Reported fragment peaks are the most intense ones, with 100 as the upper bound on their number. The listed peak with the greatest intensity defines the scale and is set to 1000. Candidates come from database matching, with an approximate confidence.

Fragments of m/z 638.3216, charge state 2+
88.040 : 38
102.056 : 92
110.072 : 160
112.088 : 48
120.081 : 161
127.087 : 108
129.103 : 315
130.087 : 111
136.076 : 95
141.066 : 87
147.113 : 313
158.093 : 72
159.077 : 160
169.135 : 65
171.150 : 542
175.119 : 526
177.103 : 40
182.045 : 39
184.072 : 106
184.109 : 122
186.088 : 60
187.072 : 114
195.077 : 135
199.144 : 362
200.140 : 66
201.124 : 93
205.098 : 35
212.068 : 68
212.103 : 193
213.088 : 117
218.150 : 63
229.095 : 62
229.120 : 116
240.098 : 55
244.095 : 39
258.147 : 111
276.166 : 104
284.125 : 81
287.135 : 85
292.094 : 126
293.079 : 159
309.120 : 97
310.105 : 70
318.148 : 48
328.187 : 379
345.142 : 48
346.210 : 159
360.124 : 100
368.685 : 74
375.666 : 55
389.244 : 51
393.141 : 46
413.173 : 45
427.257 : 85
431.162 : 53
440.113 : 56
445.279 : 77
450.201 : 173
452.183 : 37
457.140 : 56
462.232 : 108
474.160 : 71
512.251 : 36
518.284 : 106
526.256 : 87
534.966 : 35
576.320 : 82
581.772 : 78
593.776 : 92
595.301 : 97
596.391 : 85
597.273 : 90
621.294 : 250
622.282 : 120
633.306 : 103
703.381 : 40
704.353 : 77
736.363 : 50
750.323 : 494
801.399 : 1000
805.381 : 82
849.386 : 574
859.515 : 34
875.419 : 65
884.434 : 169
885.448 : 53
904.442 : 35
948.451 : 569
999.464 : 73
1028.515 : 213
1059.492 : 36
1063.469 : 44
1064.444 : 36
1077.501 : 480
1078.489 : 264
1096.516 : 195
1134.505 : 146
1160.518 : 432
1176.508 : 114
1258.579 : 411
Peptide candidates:
1. VVEVVC[+57.0215]QGETR (high)
Chemical formula: C52H90N16O19S; Calculated monoisotopic mass: 1274.6289 Da; Error: -0.2 ppm; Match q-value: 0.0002; Stretches of unproven order: C6-Q7, G8-E9
Assignments: 102.056 is Imm-E, 112.088 is Imm-R-NH3, 158.093 is y1-NH3, 171.150 is a2, 175.119 is y1, 199.144 is b2, 276.166 is y2, 287.135 is y5-NH3^2+, 328.187 is b3, 375.666 is y6^2+, 427.257 is b4, 462.232 is y4, 750.323 is y6, 849.386 is y7, 948.451 is y8, 1059.492 is y9-H2O, 1077.501 is y9

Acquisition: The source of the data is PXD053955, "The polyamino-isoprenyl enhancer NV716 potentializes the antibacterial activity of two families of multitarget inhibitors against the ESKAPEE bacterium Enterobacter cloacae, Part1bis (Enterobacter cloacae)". The biological source of the sample is Enterobacter cloacae. Sample details: strain: ATCC 23355; material: cell lysate; extract: streptavidin enrichment of click-labelled proteins. Digestion enzyme: trypsin. Acquired on Q Exactive Plus. Where isotope peaks gave a fragment's charge, it was converted to its singly charged m/z.